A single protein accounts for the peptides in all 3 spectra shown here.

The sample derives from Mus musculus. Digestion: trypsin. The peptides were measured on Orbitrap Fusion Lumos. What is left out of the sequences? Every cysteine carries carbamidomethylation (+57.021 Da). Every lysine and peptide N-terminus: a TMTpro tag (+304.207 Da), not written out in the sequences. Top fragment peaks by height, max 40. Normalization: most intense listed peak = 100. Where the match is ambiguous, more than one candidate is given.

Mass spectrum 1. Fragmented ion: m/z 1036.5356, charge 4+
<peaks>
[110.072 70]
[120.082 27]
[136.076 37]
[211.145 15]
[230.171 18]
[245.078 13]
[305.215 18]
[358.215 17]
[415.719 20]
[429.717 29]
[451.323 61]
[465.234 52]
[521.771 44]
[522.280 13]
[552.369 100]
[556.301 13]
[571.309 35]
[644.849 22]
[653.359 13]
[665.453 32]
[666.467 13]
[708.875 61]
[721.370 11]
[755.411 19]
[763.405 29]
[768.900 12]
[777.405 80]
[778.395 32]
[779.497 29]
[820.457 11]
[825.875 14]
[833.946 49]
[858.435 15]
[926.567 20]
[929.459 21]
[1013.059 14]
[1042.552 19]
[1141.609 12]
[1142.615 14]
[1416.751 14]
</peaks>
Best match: QCQHAIVFQHIPLFLQSIDEDDDYFNLTK (near certain)
Ion assignments: y1 451.323; y2 552.369; y3 665.453; y4 779.497; y5 926.567; b3 721.370; b4 858.435; b4^2+ 429.717; b5 929.459; b5^2+ 465.234; b6 1042.552; b6^2+ 521.771; b7 1141.609; b7^2+ 571.309; b8^2+ 644.849; b9 1416.751; b9^2+ 708.875; b10^2+ 777.405; b11^2+ 833.946; b11^3+ 556.301; b10-NH3^2+ 768.900; int(IP) 211.145; int(DE) 245.078; int(PLF) 358.215; H immonium 110.072; F immonium 120.082; Y immonium 136.076; whole tag 305.215; b7 iso1 1142.615

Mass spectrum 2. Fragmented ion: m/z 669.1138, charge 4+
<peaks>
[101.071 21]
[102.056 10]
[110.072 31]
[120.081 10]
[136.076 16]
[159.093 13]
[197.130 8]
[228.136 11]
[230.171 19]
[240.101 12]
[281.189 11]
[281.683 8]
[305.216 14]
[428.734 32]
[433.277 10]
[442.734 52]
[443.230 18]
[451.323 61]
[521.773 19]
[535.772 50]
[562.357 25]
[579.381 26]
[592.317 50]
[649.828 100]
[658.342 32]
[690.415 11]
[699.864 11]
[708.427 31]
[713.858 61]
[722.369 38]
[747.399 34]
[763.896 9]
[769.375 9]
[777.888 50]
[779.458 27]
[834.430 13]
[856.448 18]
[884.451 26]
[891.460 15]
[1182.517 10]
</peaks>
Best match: QAQDHWLDQQLNIAEQK (near certain)
Ion assignments: y1 451.323; y2 579.381; y3 708.427; y4 779.458; b1 433.277; b4 747.399; b5 884.451; b5^2+ 442.734; b6^2+ 535.772; b7^2+ 592.317; b8^2+ 649.828; b9^2+ 713.858; b10^2+ 777.888; b11^2+ 834.430; b12^2+ 891.460; y2-NH3 562.357; y2-NH3^2+ 281.683; y3-H2O 690.415; b10-NH3^2+ 769.375; int(LN) 228.136; Q immonium 101.071; E immonium 102.056; H immonium 110.072; W immonium 159.093; whole tag 305.216

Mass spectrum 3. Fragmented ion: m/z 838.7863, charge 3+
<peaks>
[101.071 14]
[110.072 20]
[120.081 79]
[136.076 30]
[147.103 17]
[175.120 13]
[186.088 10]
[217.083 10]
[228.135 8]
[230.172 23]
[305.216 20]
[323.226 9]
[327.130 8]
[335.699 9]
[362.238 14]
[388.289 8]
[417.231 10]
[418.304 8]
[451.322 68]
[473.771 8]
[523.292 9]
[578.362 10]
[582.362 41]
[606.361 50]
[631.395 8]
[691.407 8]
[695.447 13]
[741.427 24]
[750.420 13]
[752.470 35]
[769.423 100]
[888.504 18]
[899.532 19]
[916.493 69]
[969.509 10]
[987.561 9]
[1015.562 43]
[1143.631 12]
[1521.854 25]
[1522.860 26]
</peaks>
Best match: GPFYFVQGADTQFGLMK (near certain)
Ion assignments: y1 451.322; y2 582.362; y3 695.447; y4 752.470; y5 899.532; b1 362.238; b3 606.361; b4 769.423; b5 916.493; b6 1015.562; b7 1143.631; a3 578.362; a4 741.427; a6 987.561; int(QG) 186.088; int(DT) 217.083; int(VQ) 228.135; Q immonium 101.071; F immonium 120.081; Y immonium 136.076; whole tag 305.216

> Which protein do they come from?
Serine/threonine-protein phosphatase CPPED1 (Cpped1, Q8BFS6).

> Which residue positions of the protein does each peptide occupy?
GPFYFVQGADTQFGLMK (31-47), QAQDHWLDQQLNIAEQK (179-195), QCQHAIVFQHIPLFLQSIDEDDDYFNLTK (196-224).

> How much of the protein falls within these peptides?
Sequence coverage is 20% (63 of 312 residues).